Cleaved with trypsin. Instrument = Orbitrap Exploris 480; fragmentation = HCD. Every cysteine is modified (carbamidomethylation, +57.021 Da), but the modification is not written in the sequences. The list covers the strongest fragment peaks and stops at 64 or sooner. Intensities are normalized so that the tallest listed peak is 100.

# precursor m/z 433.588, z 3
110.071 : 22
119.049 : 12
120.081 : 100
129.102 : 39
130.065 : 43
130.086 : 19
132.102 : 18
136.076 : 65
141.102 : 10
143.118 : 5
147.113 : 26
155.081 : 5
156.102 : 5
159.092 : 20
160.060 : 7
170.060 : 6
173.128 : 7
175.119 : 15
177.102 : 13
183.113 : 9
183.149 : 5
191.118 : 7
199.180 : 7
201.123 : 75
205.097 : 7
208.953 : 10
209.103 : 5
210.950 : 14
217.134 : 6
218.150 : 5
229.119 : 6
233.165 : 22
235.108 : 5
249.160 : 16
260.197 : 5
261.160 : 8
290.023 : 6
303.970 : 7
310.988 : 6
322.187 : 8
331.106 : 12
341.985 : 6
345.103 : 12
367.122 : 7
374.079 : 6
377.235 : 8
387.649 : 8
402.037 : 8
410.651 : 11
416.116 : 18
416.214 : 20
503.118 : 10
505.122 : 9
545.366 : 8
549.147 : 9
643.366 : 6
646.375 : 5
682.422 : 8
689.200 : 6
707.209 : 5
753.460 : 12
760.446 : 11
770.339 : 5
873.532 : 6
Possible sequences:
* DLGFIAHLATIK | fairly confident, 85%
Monoisotopic mass: 1297.7394 Da | Cleavages seen: 6 of 11 | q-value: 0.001 | Precursor neutral mass: 1297.742 Da | Peptide ends: one end was not made by the enzyme | Order not fixed by the main ion series: D1-L2, G3-I5, L8-T10
Ions assigned: 147.11 is y1, 260.20 is y2, 545.37 is y5, 682.42 is y6, 753.46 is y7, 377.24 is y7²⁺, 229.12 is b2, 129.10 is y1-H2O, 130.09 is y1-NH3, 201.12 is a2, 322.19 is int. IAH, 110.07 is imm. H, 120.08 is imm. F